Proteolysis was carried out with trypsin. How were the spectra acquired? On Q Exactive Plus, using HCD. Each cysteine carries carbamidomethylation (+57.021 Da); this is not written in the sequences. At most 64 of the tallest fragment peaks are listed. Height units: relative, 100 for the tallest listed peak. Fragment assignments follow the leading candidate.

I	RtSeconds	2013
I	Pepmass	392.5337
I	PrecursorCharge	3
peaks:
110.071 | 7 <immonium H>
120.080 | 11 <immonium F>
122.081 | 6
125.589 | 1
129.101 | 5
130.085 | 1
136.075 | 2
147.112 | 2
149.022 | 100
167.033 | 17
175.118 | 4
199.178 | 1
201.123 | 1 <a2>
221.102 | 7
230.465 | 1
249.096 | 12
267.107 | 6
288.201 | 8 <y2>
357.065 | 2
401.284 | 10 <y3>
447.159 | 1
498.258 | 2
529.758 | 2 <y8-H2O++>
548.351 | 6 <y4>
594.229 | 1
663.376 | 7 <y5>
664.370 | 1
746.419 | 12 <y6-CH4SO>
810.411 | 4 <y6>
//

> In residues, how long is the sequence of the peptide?
It has 9 residues.

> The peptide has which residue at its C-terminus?
Leucine or isoleucine, L/I.

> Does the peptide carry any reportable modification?
Yes: oxidation on M4.

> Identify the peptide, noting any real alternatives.
1. VEHM[+15.9949]DFIRI: firm, 99%

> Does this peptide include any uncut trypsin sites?
Total missed: 1 (after R8).

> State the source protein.
Large ribosomal subunit protein bL25 (rplY, Q9KRK0), residues 84 to 92.

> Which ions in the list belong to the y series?
y2, y3, y4, y5 and y6.

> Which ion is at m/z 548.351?
m/z 548.351, ion y4, the last 4 residues (FIRI), charge 1+.